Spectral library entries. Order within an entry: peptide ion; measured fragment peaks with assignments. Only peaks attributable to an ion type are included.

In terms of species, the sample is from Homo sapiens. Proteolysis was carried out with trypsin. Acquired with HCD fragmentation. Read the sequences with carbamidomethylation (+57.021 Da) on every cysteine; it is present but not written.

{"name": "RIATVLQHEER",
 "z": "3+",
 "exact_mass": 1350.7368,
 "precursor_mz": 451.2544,
 "peaks": [[110.072, 32, "imm H"], [175.120, 23, "y1"], [285.636, 31, "y4(2+)"], [304.163, 33, "y2"], [340.660, 12, "y5-18(2+)"], [341.154, 17, "y5-17(2+)"], [433.205, 33, "y3"], [442.279, 38, "b4"], [445.579, 32, "precursor-17(3+)"], [513.351, 31, "a5"], [541.347, 100, "b5"], [570.265, 82, "y4"], [580.806, 12, "b10-17(2+)"], [626.440, 15, "a6"], [654.431, 44, "b6"], [680.314, 14, "y5-18"], [681.297, 32, "y5-17"], [698.324, 43, "y5"], [754.495, 11, "a7"], [782.492, 33, "b7"], [811.411, 18, "y6"]]}
Confidence: 0.99

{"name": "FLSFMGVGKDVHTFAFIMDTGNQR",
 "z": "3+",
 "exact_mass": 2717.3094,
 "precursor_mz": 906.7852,
 "peaks": [[110.073, 18, "imm H"], [120.082, 69, "imm F"], [233.167, 92, "a2"], [261.162, 51, "b2"], [330.184, 30, "b3-18"], [348.194, 34, "b3"], [474.249, 15, "y4"], [477.254, 17, "b4-18"], [575.295, 97, "y5"], [659.837, 13, "b12(2+)"], [690.321, 43, "y6"], [701.857, 13, "b13-17(2+)"], [710.366, 25, "b13(2+)"], [783.898, 13, "b14(2+)"], [810.404, 19, "b15-18(2+)"], [819.416, 53, "b15(2+)"], [821.364, 100, "y7"], [892.949, 19, "b16(2+)"], [900.784, 16, "precursor-18(3+)"], [934.449, 73, "y8"], [968.980, 20, "y17(2+)"], [969.477, 29, "y17(2+) iso1"], [1047.026, 43, "y19(2+)"], [1081.519, 76, "y9"], [1112.547, 27, "y20(2+)"], [1152.558, 56, "y10"], [1229.605, 36, "y22(2+)"], [1299.626, 45, "y11"], [1400.675, 36, "y12"], [1537.743, 13, "y13"]]}
Confidence: 0.99

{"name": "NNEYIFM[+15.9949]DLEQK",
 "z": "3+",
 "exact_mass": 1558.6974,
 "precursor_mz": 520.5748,
 "peaks": [[120.082, 100, "imm F"], [129.103, 23, "y1-18"], [130.087, 13, "y1-17"], [136.076, 19, "imm Y"], [147.114, 16, "y1"], [201.124, 13, "int. DL-28"], [212.068, 26, "b2-17"], [229.094, 36, "b2"], [229.119, 10, "int. DL"], [257.162, 20, "y2-18"], [258.146, 38, "y2-17"], [263.071, 11, "int. M[+15.9949]D"], [275.172, 25, "y2"], [341.111, 19, "b3-17"], [358.136, 44, "b3"], [386.205, 41, "y3-18"], [404.215, 11, "y3"], [407.158, 13, "int. NEY"], [410.140, 13, "int. FM[+15.9949]D"], [504.175, 21, "b4-17"], [517.301, 33, "y4"], [632.328, 65, "y5"], [634.284, 12, "b5"], [715.364, 26, "y6-64"], [779.363, 27, "y6"], [862.435, 12, "y7-64"]]}
Confidence: 0.99